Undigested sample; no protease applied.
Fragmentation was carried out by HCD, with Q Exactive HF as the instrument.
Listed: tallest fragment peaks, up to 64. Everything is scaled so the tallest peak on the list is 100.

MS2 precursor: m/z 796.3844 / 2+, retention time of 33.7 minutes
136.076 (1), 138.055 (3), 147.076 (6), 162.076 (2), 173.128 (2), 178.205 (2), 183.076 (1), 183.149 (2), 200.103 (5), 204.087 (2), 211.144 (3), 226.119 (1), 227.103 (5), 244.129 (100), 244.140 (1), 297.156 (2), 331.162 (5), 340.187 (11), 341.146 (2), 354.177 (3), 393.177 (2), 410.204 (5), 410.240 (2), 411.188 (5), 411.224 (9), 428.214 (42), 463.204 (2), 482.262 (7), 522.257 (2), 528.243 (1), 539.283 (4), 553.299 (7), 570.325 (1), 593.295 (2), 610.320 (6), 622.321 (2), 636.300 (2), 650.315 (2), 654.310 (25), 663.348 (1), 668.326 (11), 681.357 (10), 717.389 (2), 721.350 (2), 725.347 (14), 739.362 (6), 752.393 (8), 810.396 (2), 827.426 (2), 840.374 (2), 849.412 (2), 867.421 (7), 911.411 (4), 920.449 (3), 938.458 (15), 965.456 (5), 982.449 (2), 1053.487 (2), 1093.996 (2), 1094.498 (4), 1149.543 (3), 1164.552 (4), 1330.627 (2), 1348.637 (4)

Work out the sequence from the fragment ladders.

Precursor m/z = 796.3844, charge = 2+, neutral mass = 1590.754 Da.

The y series is read from the C-terminus and starts from water plus a proton (19.018):
y1 147.076: +128.058 = Q
y2 244.129: +97.053 = P
y3 331.162: +87.033 = S
y4 428.214: +97.052 = P
y6 654.310: +226.096 = perhaps E + P (order unknown)
y7 725.347: +71.037 = A
y8 840.374: +115.027 = D
y9 911.411: +71.037 = A
y10 982.449: +71.038 = A
y11 1053.487: +71.038 = A
Delta mass, final y ion to intact peptide (MH+): 538.27 = a gap of unknown composition

b ladder (N-terminus first), start = proton (1.007):
b2 200.103: +199.096 = perhaps A + Q (order unknown)
b3 297.156: +97.053 = P
b4 410.240: +113.084 = L/I
b5 539.283: +129.043 = E
b6 610.320: +71.037 = A
b7 681.357: +71.037 = A
b8 752.393: +71.036 = A
b9 867.421: +115.028 = D
b10 938.458: +71.037 = A
b12 1164.552: +226.094 = perhaps E + P (order unknown)
b14 1348.637: +184.085 = perhaps P + S (order unknown)
The last b ion falls 225.11 short of MH+ minus water, which corresponds to perhaps P + Q (order unknown)

Reading, N- to C-terminus: <199.096>PLEAAADA<226.094>PSPQ (unresolved stretches are given as masses). Any L could be I.

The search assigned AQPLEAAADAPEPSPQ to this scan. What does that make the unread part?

The gap of 199.096 is AQ, calculated 199.096.
The gap of 226.094 is PE, calculated 226.095.
Peptide mass: 1590.753 Da (calculated).

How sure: 0.99
Identified fragments:
m/z 244.13: y2
m/z 428.21: y4
m/z 654.31: y6
m/z 938.46: b10
m/z 725.35: y7
m/z 340.19: internal PLE
m/z 681.36: b7
m/z 411.22: internal PLEA
m/z 752.39: b8
m/z 482.26: internal PLEAA
m/z 553.30: internal PLEAAA
m/z 867.42: b9
m/z 147.08: y1
m/z 610.32: b6
m/z 331.16: y3
m/z 200.10: b2
m/z 227.10: y2-NH3
m/z 410.20: y4-H2O
m/z 411.19: y4-NH3
m/z 539.28: b5
m/z 911.41: y9
m/z 1164.55: b12
m/z 1348.64: b14
m/z 920.45: b10-H2O
m/z 211.14: internal PL
m/z 636.30: y6-H2O
m/z 183.15: internal PL-CO
m/z 297.16: b3
m/z 849.41: b9-H2O
m/z 840.37: y8
m/z 982.45: y10
m/z 1053.49: y11
m/z 593.30: b6-NH3
m/z 410.24: b4
m/z 522.26: b5-NH3
m/z 1330.63: b14-H2O
m/z 183.08: b2-NH3
m/z 226.12: y2-H2O
m/z 663.35: b7-H2O